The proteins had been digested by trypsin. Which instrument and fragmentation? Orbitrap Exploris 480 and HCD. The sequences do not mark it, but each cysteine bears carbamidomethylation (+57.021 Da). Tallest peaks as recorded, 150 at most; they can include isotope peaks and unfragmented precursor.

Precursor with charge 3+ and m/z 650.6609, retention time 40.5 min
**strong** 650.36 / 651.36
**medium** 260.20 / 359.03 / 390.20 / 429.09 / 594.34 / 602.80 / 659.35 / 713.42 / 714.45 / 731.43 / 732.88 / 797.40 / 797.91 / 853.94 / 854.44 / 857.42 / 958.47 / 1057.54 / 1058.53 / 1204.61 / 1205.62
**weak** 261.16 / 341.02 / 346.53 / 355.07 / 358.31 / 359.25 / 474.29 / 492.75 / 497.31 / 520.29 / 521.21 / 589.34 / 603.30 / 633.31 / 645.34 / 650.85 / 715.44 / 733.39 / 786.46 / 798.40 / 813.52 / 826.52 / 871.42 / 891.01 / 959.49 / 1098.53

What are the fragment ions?
260.20	y(2)+ +LK
474.29	y(4)+ +DV
857.42	y(7)+ +HMD
958.47	y(8)+ +T
1057.54	y(9)+ +V
1204.61	y(10)+ +F
602.80	y(10)++
659.35	y(11)++ +I
732.88	y(12)++ +F
797.40	y(13)++ +E
853.94	y(14)++ +L
390.20	int. LEF
603.30	y(10)++ iso1
854.44	y(14)++ iso1
1205.62	y(10)+ iso1

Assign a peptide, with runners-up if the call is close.
NELEFIFVTHMDDVLK - near certain, 99%